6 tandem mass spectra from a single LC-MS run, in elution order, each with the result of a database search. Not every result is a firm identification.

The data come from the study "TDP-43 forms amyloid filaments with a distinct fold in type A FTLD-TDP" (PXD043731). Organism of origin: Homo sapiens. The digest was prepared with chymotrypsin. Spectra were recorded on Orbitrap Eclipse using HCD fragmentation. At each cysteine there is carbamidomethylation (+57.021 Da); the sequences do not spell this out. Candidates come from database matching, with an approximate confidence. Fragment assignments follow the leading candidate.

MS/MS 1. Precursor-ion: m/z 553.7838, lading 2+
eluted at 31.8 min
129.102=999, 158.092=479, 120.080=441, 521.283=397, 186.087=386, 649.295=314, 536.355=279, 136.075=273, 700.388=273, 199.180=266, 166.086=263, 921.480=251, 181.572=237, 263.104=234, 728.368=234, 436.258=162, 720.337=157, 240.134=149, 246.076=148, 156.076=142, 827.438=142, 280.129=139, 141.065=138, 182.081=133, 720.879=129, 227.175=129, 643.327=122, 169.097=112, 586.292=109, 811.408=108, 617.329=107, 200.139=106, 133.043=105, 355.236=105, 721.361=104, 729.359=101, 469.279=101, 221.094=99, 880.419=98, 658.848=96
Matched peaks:
ion	m/z
y1 +F	166.09
y2 +N	280.13
y8	921.48
b2 +NA	186.09
b6	586.29
b8 +LQ	827.44
y2-NH3	263.10
a2	158.09
Imm-F	120.08
Candidate: NASAKNLQNF 0.80; or something unlisted 0.20
Measured neutral mass: 1105.553 Da

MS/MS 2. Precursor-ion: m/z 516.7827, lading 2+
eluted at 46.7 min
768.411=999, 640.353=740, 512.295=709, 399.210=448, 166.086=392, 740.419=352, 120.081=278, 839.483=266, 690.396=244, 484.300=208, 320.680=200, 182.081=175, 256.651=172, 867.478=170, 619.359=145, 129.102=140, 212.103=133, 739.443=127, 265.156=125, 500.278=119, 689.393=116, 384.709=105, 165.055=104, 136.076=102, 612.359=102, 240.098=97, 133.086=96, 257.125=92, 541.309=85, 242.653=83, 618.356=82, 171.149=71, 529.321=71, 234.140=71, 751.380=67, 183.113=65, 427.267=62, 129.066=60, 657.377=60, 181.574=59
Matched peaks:
ion	m/z
y1 +F	166.09
y2 +V	265.16
b3 +RNQ	399.21
b4 +I	512.30
b4²⁺	256.65
b5 +Q	640.35
b5²⁺	320.68
b6 +Q	768.41
b6²⁺	384.71
b7 +V	867.48
b6-NH3	751.38
a4	484.30
a5	612.36
a6	740.42
a7	839.48
internal-QQ	257.13
Imm-F	120.08
Candidate: RNQIQQVF 0.90
Modifications: none | Mass error: -0.4 ppm | Explained intensity: 70% | Cleavages seen: 5 of 7 | Species: Homo sapiens | Measured neutral mass: 1031.551 Da

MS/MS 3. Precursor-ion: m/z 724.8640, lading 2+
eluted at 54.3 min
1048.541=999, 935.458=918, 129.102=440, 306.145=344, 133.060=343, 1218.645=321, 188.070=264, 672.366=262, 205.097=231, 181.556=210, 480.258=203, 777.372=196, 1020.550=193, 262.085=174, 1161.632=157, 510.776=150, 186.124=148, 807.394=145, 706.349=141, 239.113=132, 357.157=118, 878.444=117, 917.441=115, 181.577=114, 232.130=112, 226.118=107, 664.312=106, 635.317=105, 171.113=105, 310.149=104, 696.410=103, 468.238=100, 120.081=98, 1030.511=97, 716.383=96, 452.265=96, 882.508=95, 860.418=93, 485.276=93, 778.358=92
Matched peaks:
ion	m/z
y1 +W	205.10
y2 +T	306.15
y6	777.37
b2 +GK	186.12
b7	672.37
b9 +PI	882.51
Candidate: GKVTGTQPITCTW 0.90
Modifications: only the fixed ones | Mass error: +0.3 ppm | Explained intensity: 16% | Cleavages seen: 5 of 12 | Species: Homo sapiens | Measured neutral mass: 1447.713 Da

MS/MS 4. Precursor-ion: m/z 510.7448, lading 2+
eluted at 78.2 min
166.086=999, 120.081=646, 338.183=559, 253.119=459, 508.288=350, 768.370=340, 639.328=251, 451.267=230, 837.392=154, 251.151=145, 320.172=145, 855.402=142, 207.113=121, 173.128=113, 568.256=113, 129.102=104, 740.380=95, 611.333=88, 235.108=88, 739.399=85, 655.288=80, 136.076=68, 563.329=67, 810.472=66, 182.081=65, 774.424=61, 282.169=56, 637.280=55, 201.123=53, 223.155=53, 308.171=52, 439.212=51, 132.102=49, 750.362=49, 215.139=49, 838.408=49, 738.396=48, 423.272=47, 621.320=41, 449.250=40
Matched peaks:
ion	m/z
y1 +F	166.09
y2 +S	253.12
b2 +SI	201.12
b3 +H	338.18
b4 +L	451.27
b5 +G	508.29
b6 +M	639.33
b6²⁺	320.17
b7 +E	768.37
b8 +S	855.40
y2-H2O	235.11
b6-H2O	621.32
b7-H2O	750.36
b8-H2O	837.39
a2	173.13
a4	423.27
a6	611.33
a7	740.38
internal-IH-CO	223.16
internal-IH	251.15
internal-HLG	308.17
internal-HLGM	439.21
Imm-F	120.08
Candidate: SIHLGMESF 0.99
Modifications: none | Mass error: +0.4 ppm | Explained intensity: 81% | Cleavages seen: 7 of 8 | Species: Homo sapiens | Measured neutral mass: 1019.475 Da

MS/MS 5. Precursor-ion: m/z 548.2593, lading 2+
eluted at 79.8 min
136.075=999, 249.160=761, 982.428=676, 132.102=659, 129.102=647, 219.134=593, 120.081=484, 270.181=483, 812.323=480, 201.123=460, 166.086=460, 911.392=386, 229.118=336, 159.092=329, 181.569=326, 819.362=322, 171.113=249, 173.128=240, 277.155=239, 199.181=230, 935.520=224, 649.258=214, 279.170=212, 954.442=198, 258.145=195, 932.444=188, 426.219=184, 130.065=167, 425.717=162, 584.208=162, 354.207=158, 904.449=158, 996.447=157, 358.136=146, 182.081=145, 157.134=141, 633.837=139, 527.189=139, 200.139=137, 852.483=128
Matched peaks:
ion	m/z
y1 +L	132.10
y2 +S	219.13
y8	819.36
y9 +I	932.44
b2 +YI	277.16
y2-H2O	201.12
y3-H2O	258.15
a2	249.16
internal-QGGD	358.14
Imm-Y	136.08
Imm-W	159.09
Candidate: YIQGGDWGSL 0.80; or something unlisted 0.20
Measured neutral mass: 1094.504 Da

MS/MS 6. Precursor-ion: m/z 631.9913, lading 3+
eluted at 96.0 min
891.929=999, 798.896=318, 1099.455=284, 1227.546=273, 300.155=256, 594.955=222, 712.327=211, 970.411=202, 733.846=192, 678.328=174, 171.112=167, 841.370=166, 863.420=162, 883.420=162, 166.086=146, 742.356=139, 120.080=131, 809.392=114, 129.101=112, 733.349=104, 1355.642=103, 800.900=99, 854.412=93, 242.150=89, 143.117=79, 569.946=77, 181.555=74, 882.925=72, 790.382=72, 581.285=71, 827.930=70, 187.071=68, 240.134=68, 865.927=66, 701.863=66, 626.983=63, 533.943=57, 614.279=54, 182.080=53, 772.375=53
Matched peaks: no ion series assigned
Candidate: no confident match
Measured neutral mass: 1892.952 Da
Several fragments fit a peptide of similar m/z: LGELQKKEEEMRQMF, charge 3, m/z 632.65; its peaks: y1 166.09, b2 171.11, b3 300.16, y4 581.29, y5 712.33, y6 841.37, y7 970.41, y8 1099.46, y9 1227.55, y10 1355.64